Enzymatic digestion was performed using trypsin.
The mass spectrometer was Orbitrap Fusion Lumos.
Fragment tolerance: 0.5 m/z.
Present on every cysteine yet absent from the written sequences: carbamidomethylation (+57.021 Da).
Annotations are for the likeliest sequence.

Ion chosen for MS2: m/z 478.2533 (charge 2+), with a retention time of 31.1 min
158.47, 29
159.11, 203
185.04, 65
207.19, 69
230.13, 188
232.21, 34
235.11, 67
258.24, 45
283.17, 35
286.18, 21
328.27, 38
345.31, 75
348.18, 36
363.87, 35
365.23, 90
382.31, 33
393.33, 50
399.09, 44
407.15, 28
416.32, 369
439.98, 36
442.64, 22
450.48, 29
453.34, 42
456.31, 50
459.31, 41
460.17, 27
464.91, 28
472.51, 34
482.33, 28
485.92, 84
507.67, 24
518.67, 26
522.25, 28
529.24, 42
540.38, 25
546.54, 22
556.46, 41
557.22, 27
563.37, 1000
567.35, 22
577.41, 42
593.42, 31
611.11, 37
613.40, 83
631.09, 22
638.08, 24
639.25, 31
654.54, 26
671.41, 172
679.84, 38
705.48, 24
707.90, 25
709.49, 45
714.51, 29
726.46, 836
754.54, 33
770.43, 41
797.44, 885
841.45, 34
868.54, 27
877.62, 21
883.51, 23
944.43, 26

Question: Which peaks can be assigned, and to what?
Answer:
- b2, 159.11
- b3, 230.13
- y2, 232.21
- y3-NH3, 328.27
- y3, 345.31
- a4, 365.23
- b4, 393.33
- y4, 416.32
- b5-H2O, 522.25
- b5, 540.38
- y5, 563.37
- y6-NH3, 709.49
- y6, 726.46
- y7, 797.44
- y8, 868.54

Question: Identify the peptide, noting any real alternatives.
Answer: SAAYFALGR - almost certain

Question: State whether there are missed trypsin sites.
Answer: No, none.

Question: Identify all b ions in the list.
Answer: b2, b3, b4 and b5.

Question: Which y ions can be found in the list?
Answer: y2, y3, y4, y5, y6, y7 and y8.